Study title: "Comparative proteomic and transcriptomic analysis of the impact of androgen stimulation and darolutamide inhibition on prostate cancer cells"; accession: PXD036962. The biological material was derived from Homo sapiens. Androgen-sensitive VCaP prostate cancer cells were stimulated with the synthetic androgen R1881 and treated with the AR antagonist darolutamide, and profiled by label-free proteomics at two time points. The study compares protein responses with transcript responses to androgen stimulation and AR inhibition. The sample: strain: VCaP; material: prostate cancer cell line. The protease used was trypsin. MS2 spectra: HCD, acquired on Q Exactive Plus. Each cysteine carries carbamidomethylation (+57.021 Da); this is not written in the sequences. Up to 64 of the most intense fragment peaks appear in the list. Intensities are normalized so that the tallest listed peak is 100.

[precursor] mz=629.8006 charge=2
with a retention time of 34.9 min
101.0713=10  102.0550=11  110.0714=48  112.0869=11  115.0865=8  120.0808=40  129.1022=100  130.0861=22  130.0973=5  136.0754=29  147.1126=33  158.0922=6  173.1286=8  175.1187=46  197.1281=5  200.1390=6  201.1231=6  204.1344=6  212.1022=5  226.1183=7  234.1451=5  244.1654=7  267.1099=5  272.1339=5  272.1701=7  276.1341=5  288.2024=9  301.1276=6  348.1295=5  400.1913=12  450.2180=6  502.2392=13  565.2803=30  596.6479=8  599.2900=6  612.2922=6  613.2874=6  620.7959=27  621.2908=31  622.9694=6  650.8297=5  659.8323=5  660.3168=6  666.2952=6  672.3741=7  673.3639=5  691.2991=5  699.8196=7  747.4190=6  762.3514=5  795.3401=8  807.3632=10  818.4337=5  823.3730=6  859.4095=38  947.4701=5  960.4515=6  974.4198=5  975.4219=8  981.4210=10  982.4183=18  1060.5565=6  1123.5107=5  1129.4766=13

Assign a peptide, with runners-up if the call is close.
ENRPYYFNR - 99%

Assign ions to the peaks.
y1 175.12
immonium F 120.08
y6 859.41
p-NH3++ 621.29
y8++ 565.28
immonium Y 136.08
p-H2O++ 620.80
b3 400.19
a1 102.06
immonium R-NH3 112.09
y1-NH3 158.09
y4 599.29
b6 823.37
b5 660.32
y2-NH3 272.13
y5 762.35

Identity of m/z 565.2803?
The ion y8++ gives the peak at m/z 565.2803; it corresponds to the last 8 residues (NRPYYFNR), charge 2+.

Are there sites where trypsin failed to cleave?
Count: 0.

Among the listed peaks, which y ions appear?
y1, y4, y5, y6 and y8.